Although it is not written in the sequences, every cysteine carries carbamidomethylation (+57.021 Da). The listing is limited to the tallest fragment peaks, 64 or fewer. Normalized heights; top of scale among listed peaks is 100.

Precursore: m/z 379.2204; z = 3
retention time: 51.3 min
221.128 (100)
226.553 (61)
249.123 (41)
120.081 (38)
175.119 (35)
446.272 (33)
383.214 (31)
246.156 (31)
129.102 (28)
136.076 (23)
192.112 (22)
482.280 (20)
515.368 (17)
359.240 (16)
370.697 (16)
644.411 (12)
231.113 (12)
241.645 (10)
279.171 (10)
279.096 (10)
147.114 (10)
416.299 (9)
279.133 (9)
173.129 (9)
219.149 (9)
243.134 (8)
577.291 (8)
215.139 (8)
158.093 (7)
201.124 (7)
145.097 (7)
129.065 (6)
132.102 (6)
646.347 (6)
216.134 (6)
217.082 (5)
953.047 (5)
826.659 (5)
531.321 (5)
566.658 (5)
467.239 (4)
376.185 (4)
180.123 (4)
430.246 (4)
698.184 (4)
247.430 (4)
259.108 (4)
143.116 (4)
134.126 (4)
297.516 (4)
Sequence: SKFVDLSLAR 99%
Modifications: none
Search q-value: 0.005
Source protein: Peptidase M3 (CBS1_07060, A0AAE5XCE6)
Protein positions: 92-101
Taxon: Fervidobacterium changbaicum
Observed mass: 1134.639 Da
Order not fixed by the main ion series: S1-K2, F3-L6
Ion assignments:
120.081  imm(F)
158.093  y1-NH3
175.119  y1
180.123  y3 2+
216.134  b2
246.156  y2
359.240  y3
446.272  y4

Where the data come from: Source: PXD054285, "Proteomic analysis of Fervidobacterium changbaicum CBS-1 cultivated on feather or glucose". The sample was taken from Fervidobacterium changbaicum. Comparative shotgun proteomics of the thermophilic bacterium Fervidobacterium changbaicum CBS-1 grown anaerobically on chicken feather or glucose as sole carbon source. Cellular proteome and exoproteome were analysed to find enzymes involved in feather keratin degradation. Recorded for this sample: strain: CBS-1; genome: CP026721. The peptides come from proteins digested with trypsin. Instrument | Orbitrap Exploris 480.